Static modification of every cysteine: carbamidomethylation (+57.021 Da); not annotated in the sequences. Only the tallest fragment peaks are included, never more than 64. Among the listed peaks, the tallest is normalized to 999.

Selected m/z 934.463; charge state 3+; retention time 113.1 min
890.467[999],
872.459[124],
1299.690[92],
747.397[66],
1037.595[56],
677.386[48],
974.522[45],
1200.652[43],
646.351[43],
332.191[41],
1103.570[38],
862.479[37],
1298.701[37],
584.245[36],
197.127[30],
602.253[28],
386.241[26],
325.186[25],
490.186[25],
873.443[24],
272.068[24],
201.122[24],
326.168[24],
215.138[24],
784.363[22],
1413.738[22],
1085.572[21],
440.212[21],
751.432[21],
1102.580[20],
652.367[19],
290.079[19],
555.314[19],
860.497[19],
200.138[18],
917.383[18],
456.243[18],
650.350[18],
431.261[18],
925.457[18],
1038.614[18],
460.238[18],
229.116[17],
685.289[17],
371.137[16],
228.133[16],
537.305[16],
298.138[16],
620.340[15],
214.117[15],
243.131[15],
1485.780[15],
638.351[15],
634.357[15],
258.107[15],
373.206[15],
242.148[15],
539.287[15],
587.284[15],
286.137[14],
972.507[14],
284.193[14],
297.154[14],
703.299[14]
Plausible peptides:
#1 ECVNVTVDPVQFNPVQ(deam)NLTGSAVGQK	0.80
Observed mass: 2800.367 Da
Labelled peaks:
890.467[999] ?,
872.459[124] ?,
1299.690[92] y(13),
747.397[66] y(8),
1037.595[56] ?,
677.386[48] ?,
974.522[45] y(10),
1200.652[43] ?,
646.351[43] y(7),
332.191[41] y(3),
1103.570[38] y(11),
862.479[37] ?,
1298.701[37] ?,
584.245[36] b(5)-H2O,
197.127[30] ?,
602.253[28] b(5),
386.241[26] ?,
325.186[25] PVQ internal,
490.186[25] ?,
873.443[24] ?,
272.068[24] b(2)-H2O,
201.122[24] ?,
326.168[24] PVQ(deam) internal,
215.138[24] ?,
784.363[22] b(7)-H2O,
1413.738[22] y(14),
1085.572[21] y(11)-H2O,
440.212[21] DPVQ internal,
751.432[21] ?,
1102.580[20] ?,
652.367[19] ?,
290.079[19] b(2),
555.314[19] ?,
860.497[19] y(9),
200.138[18] ?,
917.383[18] ?,
456.243[18] VQ(deam)NL internal,
650.350[18] y(13) 2+,
431.261[18] y(4),
925.457[18] ?,
1038.614[18] ?,
460.238[18] ?,
229.116[17] ?,
685.289[17] b(6)-H2O,
371.137[16] b(3)-H2O,
228.133[16] AVG internal,
537.305[16] ?,
298.138[16] ?,
620.340[15] ?,
214.117[15] ?,
243.131[15] ?,
1485.780[15] ?,
638.351[15] ?,
634.357[15] ?,
258.107[15] ?,
373.206[15] ?,
242.148[15] ?,
539.287[15] ?,
587.284[15] ?,
286.137[14] ?,
972.507[14] ?,
284.193[14] ?,
297.154[14] ?,
703.299[14] b(6)

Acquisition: Proteins were proteolysed with trypsin. The peptide ions were fragmented by HCD; the mass spectrometer was Q Exactive Plus.